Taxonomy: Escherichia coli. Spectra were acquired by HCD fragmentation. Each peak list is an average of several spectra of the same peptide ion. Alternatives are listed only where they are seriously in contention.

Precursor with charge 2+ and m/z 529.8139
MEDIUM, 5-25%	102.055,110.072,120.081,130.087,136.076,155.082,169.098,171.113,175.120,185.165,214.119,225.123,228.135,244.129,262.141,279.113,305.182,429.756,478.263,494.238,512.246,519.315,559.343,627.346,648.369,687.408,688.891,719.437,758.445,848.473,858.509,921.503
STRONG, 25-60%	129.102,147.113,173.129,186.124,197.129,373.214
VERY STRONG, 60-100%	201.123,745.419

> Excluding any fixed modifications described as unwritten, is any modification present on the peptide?
Modifications to report: none.

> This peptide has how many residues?
Residues: 10.

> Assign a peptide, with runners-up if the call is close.
TVLPGLTTTR
Estimated confidence: near certain

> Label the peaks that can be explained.
745.419 -> y7; 201.123 -> b2; 173.129 -> a2; 373.214 -> y7^2+; 858.509 -> y8; 175.120 -> y1; 648.369 -> y6; 171.113 -> internal GL; 429.756 -> y8^2+; 478.263 -> y4; 155.082 -> internal PG

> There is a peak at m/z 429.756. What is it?
Peak at m/z 429.756, assigned y8^2+: the last 8 residues (LPGLTTTR), charge 2+.